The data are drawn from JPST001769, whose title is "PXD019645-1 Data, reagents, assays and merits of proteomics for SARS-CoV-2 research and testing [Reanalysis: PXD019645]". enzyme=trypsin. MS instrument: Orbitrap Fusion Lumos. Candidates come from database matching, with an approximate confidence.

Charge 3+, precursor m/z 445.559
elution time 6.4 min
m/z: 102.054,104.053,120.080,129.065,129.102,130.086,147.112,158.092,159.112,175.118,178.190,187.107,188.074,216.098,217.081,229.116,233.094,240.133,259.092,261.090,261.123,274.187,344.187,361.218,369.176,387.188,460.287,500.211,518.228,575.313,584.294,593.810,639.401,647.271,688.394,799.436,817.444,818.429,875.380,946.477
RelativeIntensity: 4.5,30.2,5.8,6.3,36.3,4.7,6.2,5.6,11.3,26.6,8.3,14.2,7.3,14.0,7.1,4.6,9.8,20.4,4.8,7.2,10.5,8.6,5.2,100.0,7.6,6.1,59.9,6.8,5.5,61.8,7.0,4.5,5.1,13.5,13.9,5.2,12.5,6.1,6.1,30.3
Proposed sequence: MEKEELDVSVR
Confidence in the match: 99%
Next best: none found
Modified residues: none; Chemical formula: C55H95N15O21S; Monoisotopic mass: 1333.6548 Da; Matched intensity: 75%; Backbone bonds with an ion: 9 of 10; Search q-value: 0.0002; Precursor neutral mass: 1333.655 Da; Residues the ladder does not order: M1-E2
Annotated peaks: 102.05 (imm(E)); 104.05 (imm(M)); 158.09 (y1-NH3); 159.11 (int VS-CO); 175.12 (y1); 187.11 (int VS); 229.12 (int LD); 233.09 (a2); 259.09 (int EE); 261.09 (b2); 274.19 (y2); 361.22 (y3); 369.18 (int EKE-H2O); 387.19 (int EKE); 460.29 (y4); 500.21 (b4-H2O); 518.23 (b4); 575.31 (y5); 647.27 (b5); 688.39 (y6); 799.44 (y7-H2O); 817.44 (y7); 875.38 (b7); 946.48 (y8)